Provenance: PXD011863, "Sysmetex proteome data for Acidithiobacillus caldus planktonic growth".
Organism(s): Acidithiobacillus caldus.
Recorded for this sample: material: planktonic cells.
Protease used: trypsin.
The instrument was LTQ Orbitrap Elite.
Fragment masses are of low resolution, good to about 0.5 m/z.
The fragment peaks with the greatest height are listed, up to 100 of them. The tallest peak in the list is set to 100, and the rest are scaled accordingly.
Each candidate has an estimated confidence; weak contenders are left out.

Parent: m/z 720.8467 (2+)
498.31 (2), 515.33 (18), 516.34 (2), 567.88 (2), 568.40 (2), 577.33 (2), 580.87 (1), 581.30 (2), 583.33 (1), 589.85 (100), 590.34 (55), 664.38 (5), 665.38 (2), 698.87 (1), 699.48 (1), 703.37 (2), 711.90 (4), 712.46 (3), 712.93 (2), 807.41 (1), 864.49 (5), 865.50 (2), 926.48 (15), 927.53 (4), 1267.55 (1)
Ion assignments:
y5: 515.33
y8 +GYE: 864.49
y11 2+ +TGR: 589.85
b5: 577.33
b8 +GYE: 926.48
y5-NH3: 498.31
parent-H2O 2+: 711.90
y5 isotope: 516.34
y8 isotope: 865.50
b8 isotope: 927.53
First choice: FDTGRGYEPAATR
Probability: 0.90
Modified residues: none | Precursor mass error: -0.3 ppm | Explained intensity: 65% | Bond coverage: 3 of 12 | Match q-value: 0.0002 | Source protein: DNA-directed RNA polymerase subunit alpha (rpoA, A0A1E7YTV7) | Location: 144-156 | Stretches of unproven order: F1-D2, T3-R5, G6-E8, P9-R13